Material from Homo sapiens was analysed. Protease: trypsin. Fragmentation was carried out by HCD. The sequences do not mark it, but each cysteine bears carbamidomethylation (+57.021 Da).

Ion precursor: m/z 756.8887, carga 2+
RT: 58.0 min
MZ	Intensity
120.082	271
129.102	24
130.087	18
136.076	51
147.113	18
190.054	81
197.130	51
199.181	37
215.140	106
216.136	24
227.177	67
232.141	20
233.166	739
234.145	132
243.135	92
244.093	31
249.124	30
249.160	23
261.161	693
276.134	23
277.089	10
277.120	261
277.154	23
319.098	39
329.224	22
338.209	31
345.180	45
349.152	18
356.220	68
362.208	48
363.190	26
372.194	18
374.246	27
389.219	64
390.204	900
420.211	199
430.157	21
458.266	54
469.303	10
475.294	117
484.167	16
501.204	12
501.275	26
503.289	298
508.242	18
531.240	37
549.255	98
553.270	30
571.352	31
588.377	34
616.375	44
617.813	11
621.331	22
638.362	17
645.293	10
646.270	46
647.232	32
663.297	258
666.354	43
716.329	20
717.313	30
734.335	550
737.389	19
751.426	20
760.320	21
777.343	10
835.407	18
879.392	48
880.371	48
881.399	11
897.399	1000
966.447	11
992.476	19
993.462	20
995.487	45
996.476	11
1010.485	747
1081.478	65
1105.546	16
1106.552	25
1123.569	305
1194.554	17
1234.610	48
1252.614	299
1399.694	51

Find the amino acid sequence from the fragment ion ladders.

Taking the precursor at m/z 756.8887 with its charge of 2+, we get a neutral mass of 1511.763 Da.

y-ion series, C-terminus onward, starting at 19.018 (water plus a proton):
y1 147.113: +128.095 = K
y2 234.145: +87.032 = S
y3 363.190: +129.045 = E
y4 420.211: +57.021 = G
y5 549.255: +129.044 = E
y6 663.297: +114.042 = N
y7 734.335: +71.038 = A
y8 897.399: +163.064 = Y
y9 1010.485: +113.086 = L/I
y10 1123.569: +113.084 = L/I
y11 1252.614: +129.045 = tentatively E
y12 1399.694: +147.080 = F
Remainder from the last y ion to MH+: 113.08 = L/I

b series, N-terminal residue first, counted from a proton (1.007):
b2 261.161: +260.154 = possibly F + L/I
b3 390.204: +129.043 = tentatively E
b4 503.289: +113.085 = L/I
b5 616.375: +113.086 = L/I

The steps fix LF[129.043 Da]LLYANEGESK, where a mass stands for residues that they leave open. Leu and Ile weigh the same, so both are written L.

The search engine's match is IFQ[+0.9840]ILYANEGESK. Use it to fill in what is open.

129.043 Da is Q[+0.9840], whose residues add up to 129.043.
The whole peptide comes to 1511.751 Da, against 1511.763 measured.

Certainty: 0.99
Matched peaks:
120.08 → F immonium
129.10 → y(1)-H2O
130.09 → y(1)-NH3
136.08 → Y immonium
147.11 → y(1)
199.18 → internal-IL-CO
215.14 → internal-Q[+0.9840]I-CO
216.14 → y(2)-H2O
227.18 → internal-IL
233.17 → a(2)
234.15 → y(2)
243.14 → internal-Q[+0.9840]I
244.09 → internal-NE
249.12 → internal-FQ[+0.9840]-CO
249.16 → internal-LY-CO
261.16 → b(2)
277.12 → internal-FQ[+0.9840]
277.15 → internal-LY
345.18 → y(3)-H2O
349.15 → internal-YAN
356.22 → internal-Q[+0.9840]IL
362.21 → a(3)
363.19 → y(3)
372.19 → b(3)-H2O
390.20 → b(3)
420.21 → y(4)
430.16 → internal-NEGE
475.29 → a(4)
503.29 → b(4)
531.24 → y(5)-H2O
549.26 → y(5)
588.38 → a(5)
616.38 → b(5)
645.29 → y(6)-H2O
646.27 → y(6)-NH3
663.30 → y(6)
716.33 → y(7)-H2O
717.31 → y(7)-NH3
734.34 → y(7)
879.39 → y(8)-H2O
880.37 → y(8)-NH3
897.40 → y(8)
992.48 → y(9)-H2O
993.46 → y(9)-NH3
1010.49 → y(9)
1106.55 → y(10)-NH3
1123.57 → y(10)
1234.61 → y(11)-H2O
1252.61 → y(11)
1399.69 → y(12)